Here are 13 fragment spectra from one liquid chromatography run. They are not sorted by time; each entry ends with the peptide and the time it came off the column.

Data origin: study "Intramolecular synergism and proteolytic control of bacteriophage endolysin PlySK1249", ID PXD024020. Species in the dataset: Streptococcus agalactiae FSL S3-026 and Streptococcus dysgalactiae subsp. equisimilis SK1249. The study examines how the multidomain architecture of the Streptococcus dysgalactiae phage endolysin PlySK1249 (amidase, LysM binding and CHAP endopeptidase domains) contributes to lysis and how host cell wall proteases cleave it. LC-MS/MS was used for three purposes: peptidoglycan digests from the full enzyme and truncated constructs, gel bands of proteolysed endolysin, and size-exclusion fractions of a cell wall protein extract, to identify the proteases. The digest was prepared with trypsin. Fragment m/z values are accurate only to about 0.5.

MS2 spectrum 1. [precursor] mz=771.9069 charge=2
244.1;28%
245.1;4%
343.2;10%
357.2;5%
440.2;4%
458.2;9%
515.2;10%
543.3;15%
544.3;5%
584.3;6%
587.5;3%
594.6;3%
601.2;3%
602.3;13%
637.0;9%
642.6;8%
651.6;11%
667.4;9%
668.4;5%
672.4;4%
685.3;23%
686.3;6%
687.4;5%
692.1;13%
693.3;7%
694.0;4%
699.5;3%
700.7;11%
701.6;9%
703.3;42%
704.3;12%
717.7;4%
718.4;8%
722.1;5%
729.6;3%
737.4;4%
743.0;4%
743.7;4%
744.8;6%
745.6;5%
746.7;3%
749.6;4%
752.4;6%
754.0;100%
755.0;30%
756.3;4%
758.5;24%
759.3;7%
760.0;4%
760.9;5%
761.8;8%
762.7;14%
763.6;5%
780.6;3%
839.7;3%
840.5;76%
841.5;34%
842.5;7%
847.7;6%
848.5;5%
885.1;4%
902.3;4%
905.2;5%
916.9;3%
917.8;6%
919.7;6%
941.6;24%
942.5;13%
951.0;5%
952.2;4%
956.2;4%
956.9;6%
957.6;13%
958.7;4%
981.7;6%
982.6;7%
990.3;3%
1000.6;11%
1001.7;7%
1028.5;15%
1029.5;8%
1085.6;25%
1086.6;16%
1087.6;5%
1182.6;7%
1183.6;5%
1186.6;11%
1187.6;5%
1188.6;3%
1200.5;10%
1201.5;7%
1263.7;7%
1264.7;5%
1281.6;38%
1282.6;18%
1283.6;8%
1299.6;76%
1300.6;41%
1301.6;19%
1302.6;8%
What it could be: {"AAVDTGSTPAESLVPK": 0.99}
Fragment annotation:
244.1: y2
343.2: y3
543.3: y5
672.4: y6
840.5: y8
941.6: y9
1028.5: y10
1085.6: y11
1186.6: y12
651.6: y13^2
357.2: b4
458.2: b5
515.2: b6
602.3: b7
703.3: b8
1200.5: b13
1299.6: b14
440.2: b5-18
584.3: b7-18
685.3: b8-18
1182.6: b13-18
1281.6: b14-18
762.7: p-18^2
544.3: y5 13C
686.3: b8-18 13C
704.3: b8 13C
841.5: y8 13C
942.5: y9 13C
1029.5: y10 13C
1086.6: y11 13C
1183.6: b13-18 13C
1187.6: y12 13C
1201.5: b13 13C
1282.6: b14-18 13C
1300.6: b14 13C
Retention time: 48.4 min

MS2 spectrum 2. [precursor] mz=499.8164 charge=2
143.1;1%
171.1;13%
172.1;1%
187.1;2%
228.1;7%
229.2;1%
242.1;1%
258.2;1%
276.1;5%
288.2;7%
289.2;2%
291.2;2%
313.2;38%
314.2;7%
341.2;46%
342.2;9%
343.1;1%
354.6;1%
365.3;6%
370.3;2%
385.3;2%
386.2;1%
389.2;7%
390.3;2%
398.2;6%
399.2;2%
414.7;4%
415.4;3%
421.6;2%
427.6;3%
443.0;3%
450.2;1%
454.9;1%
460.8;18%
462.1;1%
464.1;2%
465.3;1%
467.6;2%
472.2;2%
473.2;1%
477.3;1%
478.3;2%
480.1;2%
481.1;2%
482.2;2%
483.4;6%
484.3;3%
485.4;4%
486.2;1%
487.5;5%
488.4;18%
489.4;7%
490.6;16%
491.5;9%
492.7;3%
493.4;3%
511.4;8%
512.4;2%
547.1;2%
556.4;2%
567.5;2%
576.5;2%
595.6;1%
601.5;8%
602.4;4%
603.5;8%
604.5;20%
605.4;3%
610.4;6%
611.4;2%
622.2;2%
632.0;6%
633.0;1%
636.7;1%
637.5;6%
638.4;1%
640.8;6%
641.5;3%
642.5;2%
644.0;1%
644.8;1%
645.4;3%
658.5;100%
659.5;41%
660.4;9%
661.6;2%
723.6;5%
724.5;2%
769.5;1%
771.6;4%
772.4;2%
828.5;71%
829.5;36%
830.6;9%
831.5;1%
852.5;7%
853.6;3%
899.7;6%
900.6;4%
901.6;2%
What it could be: {"VAGIGIVIEK": 0.99}
Fragment annotation:
276.1: y2
389.2: y3
488.4: y4
601.5: y5
658.5: y6
771.6: y7
828.5: y8
899.7: y9
171.1: b2
228.1: b3
341.2: b4
398.2: b5
511.4: b6
610.4: b7
723.6: b8
852.5: b9
641.5: y6-17
493.4: b6-18
313.2: a4
490.6: p-18^2
390.3: y3 13C
399.2: b5 13C
489.4: y4 13C
512.4: b6 13C
602.4: y5 13C
611.4: b7 13C
659.5: y6 13C
724.5: b8 13C
772.4: y7 13C
829.5: y8 13C
853.6: b9 13C
900.6: y9 13C
Retention time: 53.5 min

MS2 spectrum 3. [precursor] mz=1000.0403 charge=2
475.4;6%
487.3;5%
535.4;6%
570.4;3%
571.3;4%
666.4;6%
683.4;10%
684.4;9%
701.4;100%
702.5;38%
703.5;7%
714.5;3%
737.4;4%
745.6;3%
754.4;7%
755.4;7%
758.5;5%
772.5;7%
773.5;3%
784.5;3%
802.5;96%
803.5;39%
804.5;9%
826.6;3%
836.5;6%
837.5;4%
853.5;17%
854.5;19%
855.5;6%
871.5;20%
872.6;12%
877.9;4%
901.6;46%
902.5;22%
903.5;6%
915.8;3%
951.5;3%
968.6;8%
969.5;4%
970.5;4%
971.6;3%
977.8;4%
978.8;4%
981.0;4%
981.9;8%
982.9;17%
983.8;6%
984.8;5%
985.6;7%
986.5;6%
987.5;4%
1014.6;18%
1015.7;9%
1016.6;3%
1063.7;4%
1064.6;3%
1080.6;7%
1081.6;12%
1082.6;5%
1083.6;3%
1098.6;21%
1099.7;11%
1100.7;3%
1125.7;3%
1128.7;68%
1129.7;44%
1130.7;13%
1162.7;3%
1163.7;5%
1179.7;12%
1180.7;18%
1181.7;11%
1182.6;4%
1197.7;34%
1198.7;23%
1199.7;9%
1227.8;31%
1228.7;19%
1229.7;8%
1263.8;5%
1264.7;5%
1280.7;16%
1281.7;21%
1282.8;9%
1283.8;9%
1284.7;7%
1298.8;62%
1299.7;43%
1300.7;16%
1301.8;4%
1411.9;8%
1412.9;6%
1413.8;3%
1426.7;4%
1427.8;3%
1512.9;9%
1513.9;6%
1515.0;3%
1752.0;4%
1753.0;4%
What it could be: {"LGSNDTLAVNIVTPENITK": 0.99}
Fragment annotation:
475.4: y4
802.5: y7
901.6: y8
1014.6: y9
1128.7: y10
1227.8: y11
1298.8: y12
1411.9: y13
1512.9: y14
487.3: b5
772.5: b8
871.5: b9
985.6: b10
1098.6: b11
1197.7: b12
1752.0: b17
784.5: y7-18
570.4: b6-18
571.3: b6-17
754.4: b8-18
853.5: b9-18
854.5: b9-17
968.6: b10-17
1080.6: b11-18
1081.6: b11-17
1179.7: b12-18
1180.7: b12-17
1280.7: b13-18
683.4: b7-18 or y6-18
701.4: y6 or b7
1281.7: b13-17 or y12-17
773.5: b8 13C
803.5: y7 13C
855.5: b9-17 13C
872.6: b9 13C
902.5: y8 13C
969.5: b10-17 13C
986.5: b10 13C
1015.7: y9 13C
1082.6: b11-17 13C
1099.7: b11 13C
1129.7: y10 13C
1181.7: b12-17 13C
1198.7: b12 13C
1228.7: y11 13C
1299.7: y12 13C
1412.9: y13 13C
1513.9: y14 13C
1753.0: b17 13C
Retention time: 61.8 min

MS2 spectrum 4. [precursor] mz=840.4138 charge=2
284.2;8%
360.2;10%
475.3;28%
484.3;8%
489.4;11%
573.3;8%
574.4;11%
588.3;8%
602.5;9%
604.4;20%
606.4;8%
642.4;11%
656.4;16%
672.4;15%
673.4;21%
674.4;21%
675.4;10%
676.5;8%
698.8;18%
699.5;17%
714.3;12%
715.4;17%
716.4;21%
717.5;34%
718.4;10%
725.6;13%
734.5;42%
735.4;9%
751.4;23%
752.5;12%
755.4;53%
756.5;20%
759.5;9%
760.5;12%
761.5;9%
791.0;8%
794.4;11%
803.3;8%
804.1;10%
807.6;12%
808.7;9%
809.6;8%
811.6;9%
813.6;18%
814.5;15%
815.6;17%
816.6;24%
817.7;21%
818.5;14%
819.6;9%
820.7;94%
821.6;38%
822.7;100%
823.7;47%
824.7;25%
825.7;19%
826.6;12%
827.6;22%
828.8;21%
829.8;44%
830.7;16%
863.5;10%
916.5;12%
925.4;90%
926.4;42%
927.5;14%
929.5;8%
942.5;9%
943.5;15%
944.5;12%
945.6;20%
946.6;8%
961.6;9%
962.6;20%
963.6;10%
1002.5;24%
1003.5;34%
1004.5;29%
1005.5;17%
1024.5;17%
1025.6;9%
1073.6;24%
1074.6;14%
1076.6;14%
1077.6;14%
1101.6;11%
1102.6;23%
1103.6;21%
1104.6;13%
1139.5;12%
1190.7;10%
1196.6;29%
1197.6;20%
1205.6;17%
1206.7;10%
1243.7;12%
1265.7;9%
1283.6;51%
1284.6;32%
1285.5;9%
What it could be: {"VIAISGDVSSFEDANR": 0.99}
Fragment annotation:
360.2: y3
475.3: y4
604.4: y5
751.4: y6
925.4: y8
1024.5: y9
1139.5: y10
1196.6: y11
1283.6: y12
642.4: y12^2
698.8: y13^2
734.5: y14^2
284.2: b3
484.3: b5
656.4: b7
755.4: b8
929.5: b10
1076.6: b11
1205.6: b12
752.5: y6 13C
756.5: b8 13C
926.4: y8 13C
1025.6: y9 13C
1197.6: y11 13C
1206.7: b12 13C
1284.6: y12 13C
Retention time: 56.7 min

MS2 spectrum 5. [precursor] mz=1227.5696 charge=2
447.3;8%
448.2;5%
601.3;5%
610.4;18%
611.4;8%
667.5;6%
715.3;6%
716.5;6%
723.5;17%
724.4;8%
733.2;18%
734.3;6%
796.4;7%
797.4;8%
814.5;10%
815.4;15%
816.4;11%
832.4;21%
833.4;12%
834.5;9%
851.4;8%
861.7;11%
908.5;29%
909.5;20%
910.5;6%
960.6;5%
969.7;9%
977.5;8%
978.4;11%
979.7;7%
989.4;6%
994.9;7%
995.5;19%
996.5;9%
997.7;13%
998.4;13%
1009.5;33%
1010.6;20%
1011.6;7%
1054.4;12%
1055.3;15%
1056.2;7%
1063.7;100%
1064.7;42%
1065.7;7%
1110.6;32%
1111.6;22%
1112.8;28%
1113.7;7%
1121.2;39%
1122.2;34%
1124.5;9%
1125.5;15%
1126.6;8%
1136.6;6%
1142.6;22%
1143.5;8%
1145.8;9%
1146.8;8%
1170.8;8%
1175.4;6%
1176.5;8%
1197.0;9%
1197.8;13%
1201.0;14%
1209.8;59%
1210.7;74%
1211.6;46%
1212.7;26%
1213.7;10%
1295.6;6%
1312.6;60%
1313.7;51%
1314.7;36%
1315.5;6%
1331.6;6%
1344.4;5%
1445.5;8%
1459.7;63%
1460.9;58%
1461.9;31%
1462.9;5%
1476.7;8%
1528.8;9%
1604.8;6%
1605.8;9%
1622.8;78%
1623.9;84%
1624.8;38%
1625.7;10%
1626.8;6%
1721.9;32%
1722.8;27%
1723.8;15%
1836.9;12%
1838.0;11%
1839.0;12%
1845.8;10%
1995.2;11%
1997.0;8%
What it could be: {"NVDMGTDVYFTTTTGQIYHYK": 0.99}
Fragment annotation:
447.3: y3
610.4: y4
723.5: y5
851.4: y6
908.5: y7
1009.5: y8
1110.6: y9
1211.6: y10
1312.6: y11
1459.7: y12
1622.8: y13
1721.9: y14
861.7: y14^2
1836.9: y15
969.7: y16^2
1063.7: y18^2
1121.2: y19^2
1170.8: y20^2
733.2: b7
832.4: b8
995.5: b9
1142.6: b10
1295.6: y11-17
1604.8: y13-18
1605.8: y13-17
960.6: y16-18^2
601.3: b6-17
715.3: b7-18
814.5: b8-18
815.4: b8-17
977.5: b9-18
978.4: b9-17
1124.5: b10-18
1125.5: b10-17
611.4: y4 13C
724.4: y5 13C
734.3: b7 13C
909.5: y7 13C
996.5: b9 13C
1010.6: y8 13C
1111.6: y9 13C
1126.6: b10-17 13C
1143.5: b10 13C
1212.7: y10 13C
1313.7: y11 13C
1460.9: y12 13C
1623.9: y13 13C
1722.8: y14 13C
1838.0: y15 13C
Retention time: 59.4 min

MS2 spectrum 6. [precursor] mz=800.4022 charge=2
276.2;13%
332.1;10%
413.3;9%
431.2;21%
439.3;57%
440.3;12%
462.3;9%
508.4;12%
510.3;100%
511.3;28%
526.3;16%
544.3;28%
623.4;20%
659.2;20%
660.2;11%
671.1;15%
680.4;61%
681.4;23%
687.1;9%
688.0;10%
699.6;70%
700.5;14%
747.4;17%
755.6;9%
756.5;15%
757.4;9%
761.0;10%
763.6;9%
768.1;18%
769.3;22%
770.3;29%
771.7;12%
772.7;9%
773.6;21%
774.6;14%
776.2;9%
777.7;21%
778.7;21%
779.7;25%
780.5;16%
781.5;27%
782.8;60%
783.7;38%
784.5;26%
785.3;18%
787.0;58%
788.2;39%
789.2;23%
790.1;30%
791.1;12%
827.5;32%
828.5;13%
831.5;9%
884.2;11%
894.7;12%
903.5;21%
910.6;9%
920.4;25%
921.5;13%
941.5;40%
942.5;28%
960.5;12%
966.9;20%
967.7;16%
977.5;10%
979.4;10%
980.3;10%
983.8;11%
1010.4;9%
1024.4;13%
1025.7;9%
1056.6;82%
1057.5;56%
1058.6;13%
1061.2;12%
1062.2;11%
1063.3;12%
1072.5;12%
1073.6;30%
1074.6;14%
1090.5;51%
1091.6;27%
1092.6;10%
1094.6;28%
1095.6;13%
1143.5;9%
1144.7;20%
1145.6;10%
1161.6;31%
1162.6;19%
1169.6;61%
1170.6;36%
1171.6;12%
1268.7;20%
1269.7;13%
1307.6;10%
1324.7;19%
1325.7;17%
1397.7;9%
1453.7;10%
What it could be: {"TTEVLDNFGIAYEK": 0.99}
Fragment annotation:
276.2: y2
439.3: y3
510.3: y4
623.4: y5
680.4: y6
827.5: y7
941.5: y8
1056.6: y9
1169.6: y10
1268.7: y11
1397.7: y12
699.6: y12^2
332.1: b3
431.2: b4
544.3: b5
920.4: b8
977.5: b9
1090.5: b10
1161.6: b11
1324.7: b12
1453.7: b13
413.3: b4-18
526.3: b5-18
1072.5: b10-18
1073.6: b10-17
1143.5: b11-18
1307.6: b12-17
440.3: y3 13C
511.3: y4 13C
681.4: y6 13C
828.5: y7 13C
921.5: b8 13C
942.5: y8 13C
1057.5: y9 13C
1074.6: b10-17 13C
1091.6: b10 13C
1162.6: b11 13C
1170.6: y10 13C
1269.7: y11 13C
1325.7: b12 13C
Retention time: 60.7 min

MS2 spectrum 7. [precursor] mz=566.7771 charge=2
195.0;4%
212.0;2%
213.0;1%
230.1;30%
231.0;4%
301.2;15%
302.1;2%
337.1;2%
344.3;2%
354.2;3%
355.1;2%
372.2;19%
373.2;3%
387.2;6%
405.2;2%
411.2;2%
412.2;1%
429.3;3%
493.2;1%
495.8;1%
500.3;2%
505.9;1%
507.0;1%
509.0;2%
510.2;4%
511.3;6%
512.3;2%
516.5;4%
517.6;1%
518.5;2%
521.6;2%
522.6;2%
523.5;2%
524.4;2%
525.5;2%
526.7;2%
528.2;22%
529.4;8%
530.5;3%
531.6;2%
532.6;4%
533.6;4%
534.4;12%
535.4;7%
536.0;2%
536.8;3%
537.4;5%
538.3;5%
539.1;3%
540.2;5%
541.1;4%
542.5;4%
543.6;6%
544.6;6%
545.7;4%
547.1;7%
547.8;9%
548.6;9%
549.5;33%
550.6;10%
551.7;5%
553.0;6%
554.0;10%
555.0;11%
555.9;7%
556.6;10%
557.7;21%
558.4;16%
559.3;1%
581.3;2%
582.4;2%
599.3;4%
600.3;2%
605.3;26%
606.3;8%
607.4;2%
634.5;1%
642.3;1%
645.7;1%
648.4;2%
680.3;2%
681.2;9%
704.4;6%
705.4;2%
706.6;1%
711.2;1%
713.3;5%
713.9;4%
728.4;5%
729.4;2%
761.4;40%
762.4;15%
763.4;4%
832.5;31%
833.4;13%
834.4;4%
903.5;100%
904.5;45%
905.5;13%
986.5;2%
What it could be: {"TQAAGVAETER": 0.90}
Fragment annotation:
534.4: y4
605.3: y5
704.4: y6
761.4: y7
832.5: y8
903.5: y9
230.1: b2
301.2: b3
372.2: b4
429.3: b5
528.2: b6
599.3: b7
728.4: b8
387.2: y3-18
212.0: b2-18
354.2: b4-18
411.2: b5-18
510.2: b6-18
511.3: b6-17
557.7: p-18^2
373.2: b4 13C
512.3: b6-17 13C
529.4: b6 13C
600.3: b7 13C
606.3: y5 13C
705.4: y6 13C
729.4: b8 13C
762.4: y7 13C
833.4: y8 13C
904.5: y9 13C
Retention time: 28.8 min

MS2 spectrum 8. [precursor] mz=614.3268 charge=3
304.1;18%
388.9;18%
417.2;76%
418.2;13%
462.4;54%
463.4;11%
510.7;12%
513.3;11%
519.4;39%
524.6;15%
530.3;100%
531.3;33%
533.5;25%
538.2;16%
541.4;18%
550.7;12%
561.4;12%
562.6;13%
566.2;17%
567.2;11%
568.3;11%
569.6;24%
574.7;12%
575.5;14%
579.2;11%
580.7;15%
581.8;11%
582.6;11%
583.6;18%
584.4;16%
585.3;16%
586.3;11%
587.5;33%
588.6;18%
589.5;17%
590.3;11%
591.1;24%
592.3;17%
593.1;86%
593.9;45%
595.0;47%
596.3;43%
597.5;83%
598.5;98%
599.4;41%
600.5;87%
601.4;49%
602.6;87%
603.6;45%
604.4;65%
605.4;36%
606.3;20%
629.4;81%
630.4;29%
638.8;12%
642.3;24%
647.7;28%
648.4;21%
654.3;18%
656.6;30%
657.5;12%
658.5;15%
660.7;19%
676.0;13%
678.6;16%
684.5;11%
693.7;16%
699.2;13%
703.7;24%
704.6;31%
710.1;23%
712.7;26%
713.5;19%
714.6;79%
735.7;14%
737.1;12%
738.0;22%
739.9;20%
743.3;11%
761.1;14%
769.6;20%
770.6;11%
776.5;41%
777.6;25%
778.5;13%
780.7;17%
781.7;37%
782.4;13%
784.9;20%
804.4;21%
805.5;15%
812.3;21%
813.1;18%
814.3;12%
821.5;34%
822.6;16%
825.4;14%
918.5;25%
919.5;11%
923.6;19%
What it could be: {"AKEGTLGFNFM(ox)VLLER": 0.99}
Fragment annotation:
304.1: y2
417.2: y3
530.3: y4
629.4: y5
776.5: y6
923.6: y7
462.4: y7^2
519.4: y8^2
593.1: y9^2
821.5: y14^2
600.5: b6
804.4: b8
918.5: b9
533.5: b10^2
656.6: b12^2
769.6: b14^2
513.3: y4-17
418.2: y3 13C
531.3: y4 13C
630.4: y5 13C
777.6: y6 13C
919.5: b9 13C
Retention time: 71.9 min

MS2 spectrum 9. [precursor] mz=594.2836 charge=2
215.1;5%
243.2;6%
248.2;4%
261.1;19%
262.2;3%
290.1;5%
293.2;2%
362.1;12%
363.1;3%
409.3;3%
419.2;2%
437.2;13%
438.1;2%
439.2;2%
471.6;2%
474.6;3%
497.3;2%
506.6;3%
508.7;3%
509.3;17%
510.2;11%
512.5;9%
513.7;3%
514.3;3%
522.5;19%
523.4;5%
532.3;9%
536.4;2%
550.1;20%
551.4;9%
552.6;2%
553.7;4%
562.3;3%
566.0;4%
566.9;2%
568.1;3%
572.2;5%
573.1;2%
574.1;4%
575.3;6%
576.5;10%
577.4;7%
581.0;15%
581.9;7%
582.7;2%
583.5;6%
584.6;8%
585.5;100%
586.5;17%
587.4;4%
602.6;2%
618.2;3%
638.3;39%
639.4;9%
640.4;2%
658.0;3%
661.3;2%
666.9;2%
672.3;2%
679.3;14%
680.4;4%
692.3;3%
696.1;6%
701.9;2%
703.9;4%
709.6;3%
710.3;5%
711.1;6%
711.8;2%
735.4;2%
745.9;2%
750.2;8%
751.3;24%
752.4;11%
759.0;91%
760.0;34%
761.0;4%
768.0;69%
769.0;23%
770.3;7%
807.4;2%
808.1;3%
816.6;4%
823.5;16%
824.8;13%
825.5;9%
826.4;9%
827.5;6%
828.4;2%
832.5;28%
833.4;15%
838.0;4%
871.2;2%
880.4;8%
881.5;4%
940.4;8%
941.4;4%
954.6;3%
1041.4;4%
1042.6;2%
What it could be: {"GSYEIEFNTK": 0.99}
Fragment annotation:
248.2: y2
362.1: y3
509.3: y4
638.3: y5
751.3: y6
880.4: y7
522.5: y8^2
437.2: b4
550.1: b5
679.3: b6
940.4: b8
1041.4: b9
290.1: b3-18
419.2: b4-18
532.3: b5-18
661.3: b6-18
585.5: p-18^2
363.1: y3 13C
438.1: b4 13C
639.4: y5 13C
680.4: b6 13C
752.4: y6 13C
881.5: y7 13C
941.4: b8 13C
1042.6: b9 13C
Retention time: 48.4 min

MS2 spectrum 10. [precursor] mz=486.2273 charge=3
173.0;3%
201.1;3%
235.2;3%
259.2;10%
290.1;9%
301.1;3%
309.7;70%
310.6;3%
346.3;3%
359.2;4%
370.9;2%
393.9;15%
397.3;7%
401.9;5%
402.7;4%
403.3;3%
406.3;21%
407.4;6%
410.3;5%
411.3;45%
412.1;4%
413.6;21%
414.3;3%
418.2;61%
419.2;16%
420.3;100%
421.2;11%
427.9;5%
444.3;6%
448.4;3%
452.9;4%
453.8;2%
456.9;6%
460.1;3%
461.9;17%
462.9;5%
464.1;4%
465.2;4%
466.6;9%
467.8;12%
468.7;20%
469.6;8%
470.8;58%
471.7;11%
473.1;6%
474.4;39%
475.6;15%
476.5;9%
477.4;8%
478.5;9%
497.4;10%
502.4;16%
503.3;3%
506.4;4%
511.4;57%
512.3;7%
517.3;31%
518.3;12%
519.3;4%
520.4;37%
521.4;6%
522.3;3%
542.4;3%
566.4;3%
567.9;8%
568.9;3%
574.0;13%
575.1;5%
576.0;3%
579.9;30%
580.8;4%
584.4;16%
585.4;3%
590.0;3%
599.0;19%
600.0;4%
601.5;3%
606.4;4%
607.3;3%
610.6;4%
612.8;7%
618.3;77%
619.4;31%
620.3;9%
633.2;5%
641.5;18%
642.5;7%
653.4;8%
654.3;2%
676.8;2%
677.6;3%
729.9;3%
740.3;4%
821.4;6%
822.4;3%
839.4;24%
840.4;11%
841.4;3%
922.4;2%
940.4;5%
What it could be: {"AEHEADSVTVQDR": 0.99}
Fragment annotation:
290.1: y2
418.2: y3
517.3: y4
259.2: y4^2
618.3: y5
309.7: y5^2
201.1: b2
653.4: b6
740.3: b7
839.4: b8
420.3: b8^2
940.4: b9
470.8: b9^2
520.4: b10^2
584.4: b11^2
393.9: y7-18^2
411.3: b8-18^2
461.9: b9-18^2
511.4: b10-18^2
419.2: y3 13C
518.3: y4 13C
619.4: y5 13C
654.3: b6 13C
840.4: b8 13C
Retention time: 28.3 min

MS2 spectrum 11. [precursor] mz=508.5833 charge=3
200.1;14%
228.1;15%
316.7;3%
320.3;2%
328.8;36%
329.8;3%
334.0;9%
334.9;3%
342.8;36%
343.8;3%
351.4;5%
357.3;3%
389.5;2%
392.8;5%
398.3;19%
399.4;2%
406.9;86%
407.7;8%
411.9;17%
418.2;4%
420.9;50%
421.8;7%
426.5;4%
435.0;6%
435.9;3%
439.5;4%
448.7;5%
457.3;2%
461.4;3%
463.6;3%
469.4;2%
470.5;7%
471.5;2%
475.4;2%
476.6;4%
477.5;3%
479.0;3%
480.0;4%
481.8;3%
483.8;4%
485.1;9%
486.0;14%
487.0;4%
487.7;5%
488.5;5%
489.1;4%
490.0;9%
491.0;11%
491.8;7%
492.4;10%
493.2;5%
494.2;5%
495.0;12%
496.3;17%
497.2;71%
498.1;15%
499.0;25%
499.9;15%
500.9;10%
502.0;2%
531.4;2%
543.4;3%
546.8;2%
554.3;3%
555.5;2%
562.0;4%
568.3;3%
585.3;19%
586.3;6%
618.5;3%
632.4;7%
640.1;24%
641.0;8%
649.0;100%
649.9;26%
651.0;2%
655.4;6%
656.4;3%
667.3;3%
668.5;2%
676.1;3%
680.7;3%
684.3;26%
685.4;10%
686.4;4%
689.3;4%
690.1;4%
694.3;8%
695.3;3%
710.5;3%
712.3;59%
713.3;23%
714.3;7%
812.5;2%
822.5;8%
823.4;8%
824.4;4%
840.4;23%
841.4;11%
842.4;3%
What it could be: {"NIKDNVQGTDYEK": 0.99}
Fragment annotation:
554.3: y4
712.3: y6
840.4: y7
420.9: y7^2
649.0: y11^2
228.1: b2
585.3: b5
684.3: b6
342.8: b6^2
812.5: b7
406.9: b7^2
486.0: b9^2
200.1: a2
586.3: b5 13C
685.4: b6 13C
713.3: y6 13C
841.4: y7 13C
Retention time: 31.6 min

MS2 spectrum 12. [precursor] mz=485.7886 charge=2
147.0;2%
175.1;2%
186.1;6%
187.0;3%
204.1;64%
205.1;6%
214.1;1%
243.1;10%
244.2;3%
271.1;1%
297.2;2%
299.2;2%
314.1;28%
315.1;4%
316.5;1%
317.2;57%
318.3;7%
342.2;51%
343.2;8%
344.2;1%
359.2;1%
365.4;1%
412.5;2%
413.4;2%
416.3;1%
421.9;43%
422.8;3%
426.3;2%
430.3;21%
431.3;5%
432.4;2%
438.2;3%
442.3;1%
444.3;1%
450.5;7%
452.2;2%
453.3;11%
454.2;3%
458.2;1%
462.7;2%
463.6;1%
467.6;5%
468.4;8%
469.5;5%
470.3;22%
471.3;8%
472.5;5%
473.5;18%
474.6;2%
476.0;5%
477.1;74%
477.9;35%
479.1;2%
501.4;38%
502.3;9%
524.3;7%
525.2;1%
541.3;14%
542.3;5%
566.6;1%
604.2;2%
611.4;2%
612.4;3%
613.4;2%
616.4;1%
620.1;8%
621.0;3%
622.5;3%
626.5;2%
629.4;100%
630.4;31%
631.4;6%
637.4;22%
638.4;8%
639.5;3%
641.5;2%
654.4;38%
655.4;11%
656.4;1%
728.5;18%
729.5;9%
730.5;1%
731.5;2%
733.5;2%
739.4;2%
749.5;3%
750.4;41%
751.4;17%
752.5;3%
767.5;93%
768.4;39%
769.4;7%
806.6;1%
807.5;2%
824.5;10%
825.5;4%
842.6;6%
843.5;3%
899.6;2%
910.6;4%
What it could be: {"AGNVQALIGK": 0.99}
Fragment annotation:
204.1: y2
317.2: y3
430.3: y4
501.4: y5
629.4: y6
728.5: y7
842.6: y8
421.9: y8^2
450.5: y9^2
243.1: b3
342.2: b4
470.3: b5
541.3: b6
654.4: b7
767.5: b8
824.5: b9
186.1: y2-18
611.4: y6-18
612.4: y6-17
453.3: b5-17
524.3: b6-17
637.4: b7-17
749.5: b8-18
750.4: b8-17
314.1: a4
477.1: p-18^2
431.3: y4 13C
454.2: b5-17 13C
471.3: b5 13C
502.3: y5 13C
525.2: b6-17 13C
542.3: b6 13C
630.4: y6 13C
638.4: b7-17 13C
655.4: b7 13C
729.5: y7 13C
751.4: b8-17 13C
768.4: b8 13C
843.5: y8 13C
Retention time: 42.0 min

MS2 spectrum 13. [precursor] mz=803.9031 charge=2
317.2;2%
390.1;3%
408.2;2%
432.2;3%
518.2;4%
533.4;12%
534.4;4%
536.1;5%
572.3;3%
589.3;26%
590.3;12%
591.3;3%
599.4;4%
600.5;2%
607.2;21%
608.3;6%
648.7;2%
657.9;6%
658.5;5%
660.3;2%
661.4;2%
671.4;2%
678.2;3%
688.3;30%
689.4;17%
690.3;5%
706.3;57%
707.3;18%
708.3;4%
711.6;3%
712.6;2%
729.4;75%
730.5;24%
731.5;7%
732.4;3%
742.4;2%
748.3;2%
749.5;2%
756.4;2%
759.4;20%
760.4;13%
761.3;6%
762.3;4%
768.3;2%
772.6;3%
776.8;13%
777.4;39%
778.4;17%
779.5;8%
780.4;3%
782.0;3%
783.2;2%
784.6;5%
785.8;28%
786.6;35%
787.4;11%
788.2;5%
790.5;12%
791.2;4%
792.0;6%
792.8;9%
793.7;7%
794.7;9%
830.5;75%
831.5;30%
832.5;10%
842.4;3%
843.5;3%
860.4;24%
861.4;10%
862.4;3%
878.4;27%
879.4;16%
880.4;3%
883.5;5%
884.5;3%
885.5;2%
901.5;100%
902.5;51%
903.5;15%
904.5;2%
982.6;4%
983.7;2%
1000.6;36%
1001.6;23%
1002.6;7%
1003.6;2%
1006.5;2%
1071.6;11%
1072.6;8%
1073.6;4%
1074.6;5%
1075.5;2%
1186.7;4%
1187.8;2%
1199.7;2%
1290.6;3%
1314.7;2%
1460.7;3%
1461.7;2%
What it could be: {"EYDQAVATPVTDGLK": 0.99}
Fragment annotation:
317.2: y3
432.2: y4
533.4: y5
729.4: y7
830.5: y8
901.5: y9
1000.6: y10
1071.6: y11
1199.7: y12
1314.7: y13
657.9: y13^2
408.2: b3
536.1: b4
607.2: b5
706.3: b6
777.4: b7
878.4: b8
1074.6: b10
1290.6: b12
883.5: y9-18
982.6: y10-18
390.1: b3-18
518.2: b4-18
589.3: b5-18
688.3: b6-18
759.4: b7-18
860.4: b8-18
794.7: p-18^2
534.4: y5 13C
608.3: b5 13C
707.3: b6 13C
730.5: y7 13C
778.4: b7 13C
831.5: y8 13C
861.4: b8-18 13C
879.4: b8 13C
902.5: y9 13C
983.7: y10-18 13C
1001.6: y10 13C
1072.6: y11 13C
1075.5: b10 13C
Retention time: 48.8 min